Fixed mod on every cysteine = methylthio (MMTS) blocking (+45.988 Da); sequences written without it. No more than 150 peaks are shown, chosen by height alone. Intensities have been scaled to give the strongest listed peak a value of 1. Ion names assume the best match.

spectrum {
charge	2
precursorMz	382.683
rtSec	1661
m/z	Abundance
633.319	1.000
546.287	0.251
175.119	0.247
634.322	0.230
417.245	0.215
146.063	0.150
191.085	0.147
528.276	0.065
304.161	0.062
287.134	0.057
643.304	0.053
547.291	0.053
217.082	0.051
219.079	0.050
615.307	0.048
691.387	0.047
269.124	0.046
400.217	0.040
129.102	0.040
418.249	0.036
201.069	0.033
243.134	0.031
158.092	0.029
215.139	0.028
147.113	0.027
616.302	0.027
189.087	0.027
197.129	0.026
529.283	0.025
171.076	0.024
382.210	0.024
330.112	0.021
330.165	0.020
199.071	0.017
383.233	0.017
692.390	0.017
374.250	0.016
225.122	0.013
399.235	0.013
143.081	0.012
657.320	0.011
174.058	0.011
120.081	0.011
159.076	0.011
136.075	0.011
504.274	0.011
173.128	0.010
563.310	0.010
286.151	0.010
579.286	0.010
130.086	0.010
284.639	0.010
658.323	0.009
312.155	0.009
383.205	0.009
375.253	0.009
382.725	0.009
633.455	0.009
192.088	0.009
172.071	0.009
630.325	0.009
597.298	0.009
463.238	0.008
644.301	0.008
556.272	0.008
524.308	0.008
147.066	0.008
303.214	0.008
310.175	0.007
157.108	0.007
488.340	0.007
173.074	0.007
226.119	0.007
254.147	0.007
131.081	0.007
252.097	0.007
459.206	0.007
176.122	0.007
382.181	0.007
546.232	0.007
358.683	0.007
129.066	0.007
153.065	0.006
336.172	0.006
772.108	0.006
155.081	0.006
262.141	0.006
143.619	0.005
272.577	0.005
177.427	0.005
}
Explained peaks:
y(1) 147.113
y(4) 417.245
y(5) 546.287
y(6) 633.319
b(2) 219.079
y(1)-H2O 129.102
y(1)-NH3 130.086
y(4)-H2O 399.235
y(4)-NH3 400.217
y(5)-H2O 528.276
y(6)-H2O 615.307
b(2)-H2O 201.069
b(3)-H2O 330.112
a(2) 191.085
internal SE-CO 189.087
internal SE-H2O 199.071
internal SE 217.082
a(2) 13C 192.088
y(4) 13C 418.249
y(5)-H2O 13C 529.283
y(5) 13C 547.291
y(6) 13C 634.322
Proposed sequence: MSEAQAK (prob. 95%)
Modifications: none | Molecular formula: C30H53N9O12S | Matched intensity: 64% | Bond coverage: 4 of 6 | Protein: Small VCP/p97-interacting protein (MARPO_0040s0100, A0A2R6X2U9) | Organism: Marchantia polymorpha | Residues the ladder does not order: A4-A6

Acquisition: Derived from Marchantia polymorpha. Enzyme: trypsin. Setup: Orbitrap Exploris 480, HCD.